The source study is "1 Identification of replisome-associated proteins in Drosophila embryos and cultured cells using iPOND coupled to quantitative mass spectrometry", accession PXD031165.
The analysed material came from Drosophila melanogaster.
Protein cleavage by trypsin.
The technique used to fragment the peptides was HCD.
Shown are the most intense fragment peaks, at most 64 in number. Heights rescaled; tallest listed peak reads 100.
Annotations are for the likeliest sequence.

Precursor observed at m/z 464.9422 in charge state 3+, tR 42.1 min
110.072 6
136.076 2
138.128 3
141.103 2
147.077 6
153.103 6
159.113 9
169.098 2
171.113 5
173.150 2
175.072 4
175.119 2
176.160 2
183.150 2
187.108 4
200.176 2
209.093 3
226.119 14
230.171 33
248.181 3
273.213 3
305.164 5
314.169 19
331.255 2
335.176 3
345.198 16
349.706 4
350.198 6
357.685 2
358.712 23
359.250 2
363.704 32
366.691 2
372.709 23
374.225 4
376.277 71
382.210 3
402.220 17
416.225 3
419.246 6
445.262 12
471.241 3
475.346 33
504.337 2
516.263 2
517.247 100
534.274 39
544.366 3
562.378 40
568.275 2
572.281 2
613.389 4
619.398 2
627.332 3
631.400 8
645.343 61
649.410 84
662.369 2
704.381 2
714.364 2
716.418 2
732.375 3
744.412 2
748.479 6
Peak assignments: 147.077 [internal SS-CO]; 159.113 [internal VS-CO]; 169.098 [internal VS-H2O]; 175.072 [internal SS]; 187.108 [internal VS]; 230.171 [cleaved tag]; 314.169 [b4-H2O^2]; 359.250 [y1-NH3]; 363.704 [b5-H2O^2]; 372.709 [b5^2]; 376.277 [y1]; 416.225 [b6^2]; 475.346 [y2]; 544.366 [y3-H2O]; 562.378 [y3]; 627.332 [b4-H2O]; 631.400 [y4-H2O]; 645.343 [b4]; 649.410 [y4]; 716.418 [a5]; 744.412 [b5]; 748.479 [y5]
Candidate: DGDK(+229.16)VSSVK(+229.16) - 98%
Modifications: a TMT 6/10/11-plex tag on K4 and a TMT 6/10/11-plex tag on K9
Molecular formula: C54[13C]8H107N13[15N]2O20
Matched intensity: 58%
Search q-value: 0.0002
Species: Drosophila melanogaster
Order not shown by the fragments: D1-K4